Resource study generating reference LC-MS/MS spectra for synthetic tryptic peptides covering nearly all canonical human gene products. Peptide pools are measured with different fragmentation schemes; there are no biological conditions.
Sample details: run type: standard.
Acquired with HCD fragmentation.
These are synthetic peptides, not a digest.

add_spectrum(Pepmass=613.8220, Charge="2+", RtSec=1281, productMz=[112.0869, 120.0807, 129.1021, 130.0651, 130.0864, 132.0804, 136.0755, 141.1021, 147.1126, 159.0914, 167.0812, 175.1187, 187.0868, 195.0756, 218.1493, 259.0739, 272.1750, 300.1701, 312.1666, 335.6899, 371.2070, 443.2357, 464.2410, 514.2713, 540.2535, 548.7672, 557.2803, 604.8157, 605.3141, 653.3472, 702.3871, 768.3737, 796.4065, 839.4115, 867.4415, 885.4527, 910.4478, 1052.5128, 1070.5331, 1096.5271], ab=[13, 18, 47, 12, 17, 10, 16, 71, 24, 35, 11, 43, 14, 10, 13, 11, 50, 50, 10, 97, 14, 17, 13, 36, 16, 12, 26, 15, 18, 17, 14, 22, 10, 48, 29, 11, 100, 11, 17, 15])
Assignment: LWAADRAGGPGR
Estimated confidence: almost certain
Modifications: none
Molecular formula: C53H83N19O15
Error: -1.8 ppm
Explained intensity: 61%
Bond coverage: 6 of 11
What each peak is:
y(10)-17	910.45
y(7)(2+)	335.69
b(2)	300.17
a(2)	272.18
y(9)-17	839.41
y(1)	175.12
y(6)	514.27
imm W	159.09
y(8)-17	768.37
parent-17(2+)	605.31
y(5)	443.24
y(7)-17	653.35
y(11)-17	1096.53
parent-18(2+)	604.82
b(3)	371.21
imm R-17	112.09
y(10)(2+)	464.24
y(11)-17(2+)	548.77
y(3)-17	312.17